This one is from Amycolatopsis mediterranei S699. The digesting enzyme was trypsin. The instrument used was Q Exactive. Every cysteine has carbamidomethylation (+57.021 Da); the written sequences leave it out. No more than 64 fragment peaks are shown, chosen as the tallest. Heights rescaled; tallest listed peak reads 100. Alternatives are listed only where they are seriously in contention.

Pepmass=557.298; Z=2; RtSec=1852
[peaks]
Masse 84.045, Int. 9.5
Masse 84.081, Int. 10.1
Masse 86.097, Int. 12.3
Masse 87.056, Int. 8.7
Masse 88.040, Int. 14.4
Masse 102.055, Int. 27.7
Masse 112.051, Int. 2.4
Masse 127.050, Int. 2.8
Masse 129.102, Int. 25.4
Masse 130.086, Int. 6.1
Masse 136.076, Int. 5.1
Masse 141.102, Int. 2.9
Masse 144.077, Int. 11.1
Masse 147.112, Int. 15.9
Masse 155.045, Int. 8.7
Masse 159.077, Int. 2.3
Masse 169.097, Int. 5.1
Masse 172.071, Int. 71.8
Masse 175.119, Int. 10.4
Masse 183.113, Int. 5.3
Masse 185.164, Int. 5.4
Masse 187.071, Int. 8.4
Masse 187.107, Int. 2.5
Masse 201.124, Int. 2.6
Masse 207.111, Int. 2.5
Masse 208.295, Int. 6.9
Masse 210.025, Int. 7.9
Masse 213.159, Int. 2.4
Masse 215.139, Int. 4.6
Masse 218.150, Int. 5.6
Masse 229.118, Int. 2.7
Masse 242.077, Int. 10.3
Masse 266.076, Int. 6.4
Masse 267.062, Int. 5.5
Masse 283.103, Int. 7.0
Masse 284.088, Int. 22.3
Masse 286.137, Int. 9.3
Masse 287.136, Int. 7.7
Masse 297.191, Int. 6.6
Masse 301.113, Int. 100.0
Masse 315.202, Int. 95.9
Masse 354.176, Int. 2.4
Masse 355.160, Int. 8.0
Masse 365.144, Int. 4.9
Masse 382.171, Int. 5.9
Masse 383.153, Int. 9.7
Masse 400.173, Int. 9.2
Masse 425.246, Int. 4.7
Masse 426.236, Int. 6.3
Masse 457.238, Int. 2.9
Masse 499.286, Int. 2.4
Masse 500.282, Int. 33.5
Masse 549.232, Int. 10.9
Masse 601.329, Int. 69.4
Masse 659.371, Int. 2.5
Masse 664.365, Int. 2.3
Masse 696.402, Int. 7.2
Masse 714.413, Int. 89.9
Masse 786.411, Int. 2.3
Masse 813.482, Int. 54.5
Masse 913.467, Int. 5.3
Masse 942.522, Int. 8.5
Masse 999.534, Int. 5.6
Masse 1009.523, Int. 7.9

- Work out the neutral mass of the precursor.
  Evaluating 2 × (m/z − 1.00728) gives 1112.581 Da.

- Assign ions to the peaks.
  147.112 is y1+, 218.150 is y2+, 315.202 is y3+, 500.282 is y5+, 601.329 is y6+, 714.413 is y7+, 813.482 is y8+, 942.522 is y9+, 172.071 is b2+, 301.113 is b3+, 129.102 is y1-H2O+, 130.086 is y1-NH3+, 201.124 is y2-NH3+, 297.191 is y3-H2O+, 426.236 is y4-NH3+, 696.402 is y7-H2O+, 155.045 is b2-NH3+, 283.103 is b3-H2O+, 284.088 is b3-NH3+, 382.171 is b4-H2O+, 383.153 is b4-NH3+, 87.056 is a1+, 144.077 is a2+, 141.102 is internal PA-CO, 159.077 is internal TG, 169.097 is internal PA, 185.164 is internal VL-CO, 187.071 is internal GE, 213.159 is internal VL, 215.139 is internal LT, 229.118 is internal EV, 286.137 is internal GEV, 287.136 is internal TGQ, 354.176 is internal GQPA, 84.045 is immonium E-H2O, 84.081 is immonium K-NH3, 86.097 is immonium L/I, 102.055 is immonium E

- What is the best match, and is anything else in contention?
  NGEVLTGQPAK
How sure: very strong, 99%